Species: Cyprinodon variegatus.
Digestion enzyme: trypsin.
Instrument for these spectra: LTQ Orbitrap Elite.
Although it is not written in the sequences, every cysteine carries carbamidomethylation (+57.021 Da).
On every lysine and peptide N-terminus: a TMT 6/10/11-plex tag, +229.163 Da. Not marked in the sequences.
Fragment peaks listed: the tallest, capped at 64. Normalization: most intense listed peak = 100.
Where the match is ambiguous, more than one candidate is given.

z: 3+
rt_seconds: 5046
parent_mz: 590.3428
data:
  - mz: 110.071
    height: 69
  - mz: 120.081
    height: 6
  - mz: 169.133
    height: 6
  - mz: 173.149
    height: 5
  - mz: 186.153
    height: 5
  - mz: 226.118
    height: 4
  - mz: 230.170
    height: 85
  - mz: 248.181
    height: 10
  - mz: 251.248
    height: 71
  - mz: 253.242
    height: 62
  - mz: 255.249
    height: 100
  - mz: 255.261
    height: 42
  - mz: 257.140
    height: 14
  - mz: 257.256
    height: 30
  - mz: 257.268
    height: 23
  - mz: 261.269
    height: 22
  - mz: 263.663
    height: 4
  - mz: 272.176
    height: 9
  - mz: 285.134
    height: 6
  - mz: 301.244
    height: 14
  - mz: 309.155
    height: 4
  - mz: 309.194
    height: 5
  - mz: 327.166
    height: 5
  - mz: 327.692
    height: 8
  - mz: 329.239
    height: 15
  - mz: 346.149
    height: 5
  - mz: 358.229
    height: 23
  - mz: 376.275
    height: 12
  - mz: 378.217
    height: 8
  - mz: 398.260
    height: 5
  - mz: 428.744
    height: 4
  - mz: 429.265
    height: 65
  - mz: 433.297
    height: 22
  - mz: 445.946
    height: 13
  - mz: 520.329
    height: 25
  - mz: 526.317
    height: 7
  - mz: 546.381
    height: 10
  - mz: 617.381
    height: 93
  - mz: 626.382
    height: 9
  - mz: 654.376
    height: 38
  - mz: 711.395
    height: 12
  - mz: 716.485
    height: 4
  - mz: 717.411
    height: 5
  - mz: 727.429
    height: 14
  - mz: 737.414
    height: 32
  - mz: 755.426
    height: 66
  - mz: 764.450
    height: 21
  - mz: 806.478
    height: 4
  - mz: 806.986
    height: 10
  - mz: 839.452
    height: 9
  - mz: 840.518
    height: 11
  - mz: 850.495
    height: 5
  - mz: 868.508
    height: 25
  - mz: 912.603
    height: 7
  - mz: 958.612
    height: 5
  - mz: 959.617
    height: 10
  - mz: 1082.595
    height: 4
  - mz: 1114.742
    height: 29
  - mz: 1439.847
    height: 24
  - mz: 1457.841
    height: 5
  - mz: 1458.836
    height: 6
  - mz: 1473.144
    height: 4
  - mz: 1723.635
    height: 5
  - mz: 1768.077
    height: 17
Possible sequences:
1. QAPQTIHFPSGK	99%
Mods: only the fixed ones | Theoretical neutral mass: 1768.0037 Da | Error: +1.6 ppm | Matched intensity: 50% | Bonds covered: 11 of 11 | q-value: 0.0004 | Organism: Cyprinodon variegatus | Precursor neutral mass: 1768.007 Da
Fragment annotation: 110.071 -> H immonium | 120.081 -> F immonium | 230.170 -> cleaved tag | 309.155 -> int(PQT-H2O) | 309.194 -> y4++ | 327.166 -> int(PQT) | 358.229 -> b1+ | 376.275 -> y1+ | 429.265 -> b2+ | 433.297 -> y2+ | 520.329 -> y3+ | 526.317 -> b3+ | 617.381 -> y4+ | 626.382 -> a4+ | 654.376 -> b4+ | 727.429 -> a5+ | 737.414 -> b5-H2O+ | 755.426 -> b5+ | 764.450 -> y5+ | 840.518 -> a6+ | 850.495 -> b6-H2O+ | 868.508 -> b6+